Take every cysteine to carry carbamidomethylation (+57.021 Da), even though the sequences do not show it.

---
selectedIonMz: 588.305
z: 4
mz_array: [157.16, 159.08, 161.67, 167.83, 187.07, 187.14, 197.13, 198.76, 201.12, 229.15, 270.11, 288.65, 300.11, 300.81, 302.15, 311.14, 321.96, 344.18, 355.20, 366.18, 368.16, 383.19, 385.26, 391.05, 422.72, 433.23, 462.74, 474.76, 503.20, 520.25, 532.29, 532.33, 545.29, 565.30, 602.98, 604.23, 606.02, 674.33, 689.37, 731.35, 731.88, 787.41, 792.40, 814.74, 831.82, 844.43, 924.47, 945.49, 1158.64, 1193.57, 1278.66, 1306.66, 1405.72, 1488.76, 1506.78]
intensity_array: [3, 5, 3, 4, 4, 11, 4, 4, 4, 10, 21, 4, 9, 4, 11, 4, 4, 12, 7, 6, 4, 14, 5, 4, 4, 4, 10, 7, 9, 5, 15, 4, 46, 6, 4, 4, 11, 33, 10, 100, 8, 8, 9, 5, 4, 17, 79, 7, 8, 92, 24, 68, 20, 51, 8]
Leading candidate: SPAFRDIHPGDLVTIGECRPL 98%
Modifications: only the fixed ones
Bonds covered: 11 of 20
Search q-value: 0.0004
Protein's organism: Caenorhabditis elegans
Neutral mass: 2349.191 Da
Specificity: one end was not made by the enzyme
Annotated peaks:
mz,ion
159.08,internal GE-CO
187.07,internal GE
201.12,internal VT
229.15,y2
270.11,internal PGD
366.18,y6^2
383.19,internal PGDL
385.26,y3
422.72,y7^2
462.74,b8^2
503.20,internal GECR
532.29,internal FRDI
545.29,y4
674.33,b6
731.35,y6
787.41,b7
844.43,y7
924.47,b8
945.49,y8
1193.57,b11
1278.66,a12
1306.66,b12
1405.72,b13
1488.76,b14-H2O
1506.78,b14

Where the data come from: Species sampled: Caenorhabditis elegans. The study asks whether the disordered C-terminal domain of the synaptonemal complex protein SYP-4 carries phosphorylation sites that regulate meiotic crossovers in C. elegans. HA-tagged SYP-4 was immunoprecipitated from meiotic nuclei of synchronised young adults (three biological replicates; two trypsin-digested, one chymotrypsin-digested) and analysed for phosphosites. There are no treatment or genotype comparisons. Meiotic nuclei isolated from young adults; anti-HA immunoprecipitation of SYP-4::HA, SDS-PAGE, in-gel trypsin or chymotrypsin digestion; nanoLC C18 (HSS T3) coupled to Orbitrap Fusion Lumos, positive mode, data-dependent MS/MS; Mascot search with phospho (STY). Experimental condition: strain: syp-4::ha(ie29); gfp::cosa-1(meIs8); genotype: HA-tagged SYP-4, GFP-tagged COSA-1; material: meiotic nuclei from germline; time: young adult (48 hours after L1); medium: peptone-enriched nematode growth medium with E. coli OP50; treatment: bait: anti-HA antibody (SYP-4::HA); extract: anti-HA immunoprecipitation, in-gel digestion. The digesting enzyme was chymotrypsin.